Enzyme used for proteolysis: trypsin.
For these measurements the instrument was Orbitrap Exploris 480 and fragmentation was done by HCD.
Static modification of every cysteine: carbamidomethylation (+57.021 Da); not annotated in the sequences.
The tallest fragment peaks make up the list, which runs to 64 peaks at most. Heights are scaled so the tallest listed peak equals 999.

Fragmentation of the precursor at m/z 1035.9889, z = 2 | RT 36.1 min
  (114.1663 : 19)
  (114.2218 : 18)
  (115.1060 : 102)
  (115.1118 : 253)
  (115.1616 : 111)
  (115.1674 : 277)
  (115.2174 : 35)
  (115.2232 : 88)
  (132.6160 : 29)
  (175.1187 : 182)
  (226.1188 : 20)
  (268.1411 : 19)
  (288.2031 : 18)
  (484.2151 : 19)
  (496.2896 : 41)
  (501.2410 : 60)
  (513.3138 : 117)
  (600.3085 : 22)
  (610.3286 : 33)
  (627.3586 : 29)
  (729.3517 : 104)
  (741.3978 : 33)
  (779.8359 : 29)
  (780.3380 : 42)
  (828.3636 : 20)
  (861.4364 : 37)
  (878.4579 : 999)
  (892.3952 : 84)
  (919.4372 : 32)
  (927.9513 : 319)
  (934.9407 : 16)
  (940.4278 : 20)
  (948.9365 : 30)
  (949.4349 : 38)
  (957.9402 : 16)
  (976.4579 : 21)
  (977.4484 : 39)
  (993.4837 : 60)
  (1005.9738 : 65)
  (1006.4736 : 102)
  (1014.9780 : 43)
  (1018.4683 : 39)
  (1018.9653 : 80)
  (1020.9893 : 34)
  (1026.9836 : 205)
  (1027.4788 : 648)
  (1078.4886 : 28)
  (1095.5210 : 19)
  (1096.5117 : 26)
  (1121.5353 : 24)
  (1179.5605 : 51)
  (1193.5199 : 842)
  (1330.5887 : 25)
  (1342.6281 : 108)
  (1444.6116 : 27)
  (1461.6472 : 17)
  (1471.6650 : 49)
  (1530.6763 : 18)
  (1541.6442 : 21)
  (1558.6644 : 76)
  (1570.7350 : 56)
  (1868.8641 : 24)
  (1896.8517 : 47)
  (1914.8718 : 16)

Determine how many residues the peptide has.
Its length is 17 residues.

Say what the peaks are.
y1 = 175.1187; y2 = 288.2031; y4 = 513.3138; y5 = 627.3586; y6 = 741.3978; y7 = 878.4579; y8 = 993.4837; y9 = 1179.5605; y10 = 1342.6281; y11 = 1471.6650; y12 = 1570.7350; y15^2 = 927.9513; b5 = 501.2410; b6 = 600.3085; b7 = 729.3517; b9 = 1078.4886; b10 = 1193.5199; b11 = 1330.5887; b12 = 1444.6116; b13 = 1558.6644; b13^2 = 779.8359; b14^2 = 828.3636; b15^2 = 892.3952; b16 = 1896.8517; b16^2 = 948.9365; y4-17 = 496.2896; y5-17 = 610.3286; y7-17 = 861.4364; y8-17 = 976.4579; y15-17^2 = 919.4372; b5-17 = 484.2151; b13-17 = 1541.6442; b16-17^2 = 940.4278; a13 = 1530.6763; a16 = 1868.8641; p-18^2 = 1026.9836; p-17^2 = 1027.4788; int. PQ = 226.1188; b13^2 M+1 = 780.3380; b16^2 M+1 = 949.4349

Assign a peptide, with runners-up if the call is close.
SEAGRVEYWDHNNPQIR
Est. probability: 99%

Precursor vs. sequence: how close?
Against the calculated m/z of 1035.9907, the error is -1.7 ppm.